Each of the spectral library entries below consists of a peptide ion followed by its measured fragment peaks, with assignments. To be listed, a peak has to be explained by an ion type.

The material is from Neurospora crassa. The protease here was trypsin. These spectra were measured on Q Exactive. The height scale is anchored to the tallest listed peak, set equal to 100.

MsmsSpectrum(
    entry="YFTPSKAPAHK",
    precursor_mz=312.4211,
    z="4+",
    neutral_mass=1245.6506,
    msms={110.072: (35, "imm. H"), 120.081: (82, "imm. F"), 129.103: (53, "y1-18"), 130.087: (12, "y1-17"), 136.076: (100, "imm. Y"), 147.113: (13, "y1"), 157.097: (6, "internal-PS-28"), 185.092: (3, "internal-PS"), 216.135: (7, "internal-SK"), 266.162: (10, "y2-18"), 283.145: (7, "a2"), 284.173: (8, "y2"), 306.156: (3, "internal-PAH"), 355.209: (3, "y3"), 369.716: (2, "y7^2"), 377.193: (5, "internal-APAH"), 384.222: (5, "internal-PSKA"), 409.236: (2, "y8-18^2"), 418.243: (2, "y8^2"), 434.250: (3, "y4-18"), 452.262: (16, "y4"), 523.303: (10, "y5"), 651.396: (4, "y6"), 738.428: (8, "y7")}
)
Confidence: 99%

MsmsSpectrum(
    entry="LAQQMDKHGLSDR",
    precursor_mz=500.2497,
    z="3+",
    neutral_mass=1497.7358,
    msms={101.072: (28, "imm. Q"), 110.072: (100, "imm. H"), 112.088: (6, "imm. R-17"), 157.134: (30, "a2"), 158.093: (18, "y1-17"), 175.120: (46, "y1"), 185.129: (12, "b2"), 200.104: (9, "internal-AQ"), 342.675: (17, "y6^2"), 377.179: (8, "y3"), 472.252: (17, "y4-18"), 530.260: (4, "y5-17"), 547.285: (46, "y5"), 584.778: (8, "y10-18^2"), 648.807: (8, "y11-18^2"), 649.302: (10, "y11-17^2"), 684.344: (39, "y6"), 693.332: (4, "y12^2"), 812.444: (12, "y7"), 927.466: (12, "y8"), 1058.505: (6, "y9")}
)
Confidence: 99%

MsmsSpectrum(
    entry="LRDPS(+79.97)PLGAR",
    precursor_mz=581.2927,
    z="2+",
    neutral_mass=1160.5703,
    msms={112.087: (8, "imm. R-17"), 158.093: (9, "y1-17"), 175.119: (30, "y1"), 183.150: (5, "internal-PL-28"), 211.144: (3, "internal-PL"), 246.157: (2, "y2"), 253.166: (18, "b2-17"), 270.193: (6, "b2"), 286.151: (6, "y3-17"), 303.178: (4, "y3"), 385.220: (40, "b3"), 513.316: (26, "y5"), 532.305: (100, "p-98^2"), 551.294: (21, "b5-98"), 679.389: (39, "y7-98"), 794.420: (6, "y8-98")}
)
Confidence: 99%

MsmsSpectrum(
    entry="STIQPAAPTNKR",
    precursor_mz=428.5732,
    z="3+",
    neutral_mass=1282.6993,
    msms={101.072: (20, "imm. Q"), 158.093: (20, "y1-17"), 161.092: (47, "a2"), 175.119: (100, "y1"), 189.088: (30, "b2"), 240.135: (32, "internal-PAA"), 252.134: (19, "internal-APT-18"), 270.145: (19, "internal-APT"), 284.161: (16, "b3-18"), 308.184: (26, "y5^2"), 417.253: (16, "y3"), 482.770: (14, "y9-18^2"), 483.268: (17, "y9-17^2"), 518.305: (14, "y4"), 527.285: (21, "b5"), 615.359: (87, "y5"), 686.396: (29, "y6"), 757.434: (34, "y7"), 854.487: (32, "y8")}
)
Confidence: 99%

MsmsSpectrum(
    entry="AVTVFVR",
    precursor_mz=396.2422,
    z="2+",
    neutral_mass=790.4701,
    msms={112.088: (4, "imm. R-17"), 120.081: (15, "imm. F"), 143.118: (100, "a2"), 157.109: (1, "y1-18"), 158.093: (6, "y1-17"), 171.113: (23, "b2"), 173.129: (31, "internal-VT-28"), 175.119: (34, "y1"), 183.114: (5, "internal-VT-18"), 201.124: (17, "internal-VT"), 219.149: (14, "internal-VF-28"), 247.145: (10, "internal-VF"), 254.151: (7, "b3-18"), 257.161: (12, "y2-17"), 272.162: (2, "b3"), 274.189: (6, "y2"), 330.183: (1, "internal-TVF-18"), 348.192: (10, "internal-TVF"), 404.230: (16, "y3-17"), 421.257: (46, "y3"), 520.326: (21, "y4"), 604.348: (2, "y5-17"), 621.373: (77, "y5")}
)
Confidence: 99%